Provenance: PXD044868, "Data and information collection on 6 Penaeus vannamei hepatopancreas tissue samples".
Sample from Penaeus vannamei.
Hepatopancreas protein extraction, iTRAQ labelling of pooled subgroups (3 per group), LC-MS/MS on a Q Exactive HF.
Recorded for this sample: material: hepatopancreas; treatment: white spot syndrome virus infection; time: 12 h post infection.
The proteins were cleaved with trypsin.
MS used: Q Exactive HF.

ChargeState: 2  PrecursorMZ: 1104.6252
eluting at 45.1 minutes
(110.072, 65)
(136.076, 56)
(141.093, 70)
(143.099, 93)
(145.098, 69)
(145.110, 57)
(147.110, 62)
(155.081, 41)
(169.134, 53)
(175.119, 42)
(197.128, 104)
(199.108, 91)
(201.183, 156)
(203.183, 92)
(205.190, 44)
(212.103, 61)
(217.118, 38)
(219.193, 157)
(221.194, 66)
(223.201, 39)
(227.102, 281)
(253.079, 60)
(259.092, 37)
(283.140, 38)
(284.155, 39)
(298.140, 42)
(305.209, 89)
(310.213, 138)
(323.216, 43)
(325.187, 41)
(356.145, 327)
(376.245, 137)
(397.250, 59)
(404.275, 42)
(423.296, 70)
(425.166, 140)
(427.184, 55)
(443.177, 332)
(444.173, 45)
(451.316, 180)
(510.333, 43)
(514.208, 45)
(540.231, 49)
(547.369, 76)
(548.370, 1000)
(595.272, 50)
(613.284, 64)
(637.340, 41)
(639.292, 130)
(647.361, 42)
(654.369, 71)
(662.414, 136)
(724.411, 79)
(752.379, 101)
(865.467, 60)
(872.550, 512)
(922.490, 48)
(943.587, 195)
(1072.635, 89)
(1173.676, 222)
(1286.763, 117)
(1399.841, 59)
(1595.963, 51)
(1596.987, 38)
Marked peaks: y1 = 451.316 | y2 = 548.370 | y3 = 662.414 | y5 = 872.550 | y6 = 943.587 | y7 = 1072.635 | y8 = 1173.676 | y9 = 1286.763 | y10 = 1399.841 | y12 = 1595.963 | b6 = 613.284 | b9 = 922.490 | b6-H2O = 595.272 | internal APE = 298.140 | internal PVL = 310.213 | internal PLN = 325.187 | internal PEE = 356.145 | internal PVLL = 423.296 | internal APEE = 427.184 | internal PEES = 443.177 | internal PEESP = 540.231
Peptide: VAPEESPVLLTEAPLNPK(itraq8)
Confidence: 0.99
Elemental formula: C93[13C]7H166N23[15N]O31
Intensity explained: 54%
Order not fixed by the main ion series: V1-S6, P7-V8, P14-L15